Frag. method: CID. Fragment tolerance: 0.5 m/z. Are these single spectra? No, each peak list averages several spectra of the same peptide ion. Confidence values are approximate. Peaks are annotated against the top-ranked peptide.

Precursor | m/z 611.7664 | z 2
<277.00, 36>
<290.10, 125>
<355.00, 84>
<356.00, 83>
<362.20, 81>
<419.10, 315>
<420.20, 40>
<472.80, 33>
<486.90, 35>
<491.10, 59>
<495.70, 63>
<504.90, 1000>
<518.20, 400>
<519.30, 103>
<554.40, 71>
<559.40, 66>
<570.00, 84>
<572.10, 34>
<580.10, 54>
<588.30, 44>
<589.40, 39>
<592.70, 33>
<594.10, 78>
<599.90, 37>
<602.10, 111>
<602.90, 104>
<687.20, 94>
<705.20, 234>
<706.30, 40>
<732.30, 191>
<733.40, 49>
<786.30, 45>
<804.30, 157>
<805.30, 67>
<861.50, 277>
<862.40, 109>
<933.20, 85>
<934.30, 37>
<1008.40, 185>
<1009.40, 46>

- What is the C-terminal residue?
  Arginine (R).

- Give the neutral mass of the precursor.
  The expression (m/z − 1.00728) × 2 evaluates to 1221.518 Da.

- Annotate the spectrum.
  290.10 y2 +DR
419.10 y3 +E
518.20 y4 +V
732.30 y6 +DV
861.50 y7 +E
1008.40 y8 +M[+15.9949]
504.90 y8 2+
554.40 y9 2+ +V
362.20 b3 +DVM[+15.9949]
491.10 b4 +E
705.20 b6 +DV
804.30 b7 +V
933.20 b8 +E
495.70 y8-H2O 2+
687.20 b6-H2O
786.30 b7-H2O
420.20 y3 13C
519.30 y4 13C
706.30 b6 13C
733.40 y6 13C
805.30 b7 13C
862.40 y7 13C
934.30 b8 13C
1009.40 y8 13C

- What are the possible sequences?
  DVM[+15.9949]EDVVEDR (99%)

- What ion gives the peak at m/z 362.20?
  m/z 362.20 is assigned as b3, that is, the first 3 residues (DVM), charge 1+.

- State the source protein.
  Syntaxin-binding protein 2 (Stxbp2, Q62753), residues 481 to 490.

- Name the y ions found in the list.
  y2, y3, y4, y6, y7, y8 and y9.

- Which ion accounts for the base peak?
  m/z 504.90 represents y8 2+, namely the last 8 residues (MEDVVEDR), charge 2+.